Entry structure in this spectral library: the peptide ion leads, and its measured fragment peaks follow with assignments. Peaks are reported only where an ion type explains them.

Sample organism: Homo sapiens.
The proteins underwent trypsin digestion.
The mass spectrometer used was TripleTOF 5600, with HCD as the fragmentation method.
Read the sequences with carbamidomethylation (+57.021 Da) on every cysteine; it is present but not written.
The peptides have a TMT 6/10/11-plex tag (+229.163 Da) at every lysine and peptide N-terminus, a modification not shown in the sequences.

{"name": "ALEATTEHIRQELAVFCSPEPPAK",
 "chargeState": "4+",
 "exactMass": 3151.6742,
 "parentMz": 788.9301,
 "x": [110.071, 120.081, 133.043, 199.108, 227.103, 230.171, 272.688, 273.213, 301.209, 321.214, 376.278, 414.293, 447.316, 536.961, 537.295, 541.794, 543.340, 544.370, 614.376, 641.423, 676.385, 796.426, 796.927, 804.938, 805.438, 861.480, 861.982, 896.998, 945.518, 946.531],
 "abundance": [16, 24, 6, 6, 8, 100, 20, 5, 13, 23, 48, 7, 18, 5, 7, 4, 11, 43, 7, 43, 5, 4, 5, 14, 16, 10, 17, 10, 10, 12],
 "ann": ["immonium H", "immonium F", "immonium C(cam)", "internal PE-CO", "internal PE", "tag ion", "y3(2+)", "a1", "b1", "y4(2+)", "y1", "b2", "y2", "b12(3+)", "b12(3+) M+1", "b8(2+)", "b3", "y3", "b4", "y4", "b10(2+)", "b12-NH3(2+)", "b12-NH3(2+) M+1", "b12(2+)", "b12(2+) M+1", "b13(2+)", "b13(2+) M+1", "b14(2+)", "b7", "b15(2+)"]}
P(correct): 0.99

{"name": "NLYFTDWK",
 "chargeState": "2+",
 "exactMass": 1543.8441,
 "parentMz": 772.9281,
 "x": [120.081, 136.076, 159.092, 230.170, 316.219, 344.214, 376.276, 429.303, 457.297, 562.355, 592.364, 620.361, 677.381, 739.433, 767.423, 778.428, 925.497, 983.497],
 "abundance": [9, 20, 5, 100, 15, 56, 25, 24, 24, 21, 7, 16, 3, 4, 5, 4, 3, 7],
 "ann": ["immonium F", "immonium Y", "immonium W", "tag ion", "a1", "b1", "y1", "a2", "b2", "y2", "a3", "b3", "y3", "a4", "b4", "y4", "y5", "b6"]}
P(correct): 0.99

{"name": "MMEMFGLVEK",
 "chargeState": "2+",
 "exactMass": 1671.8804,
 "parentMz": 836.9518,
 "x": [120.081, 230.171, 333.218, 336.142, 361.213, 376.278, 392.131, 464.261, 492.254, 505.322, 593.304, 604.389, 621.299, 752.340, 774.498, 899.409, 956.432, 1041.519, 1069.520],
 "abundance": [18, 100, 12, 3, 21, 27, 2, 5, 11, 9, 9, 6, 29, 12, 4, 6, 17, 5, 4],
 "ann": ["immonium F", "tag ion", "a1", "internal MFG", "b1", "y1", "internal MEM", "a2", "b2", "y2", "a3", "y3", "b3", "b4", "y5", "b5", "b6", "a7", "b7"]}
P(correct): 0.99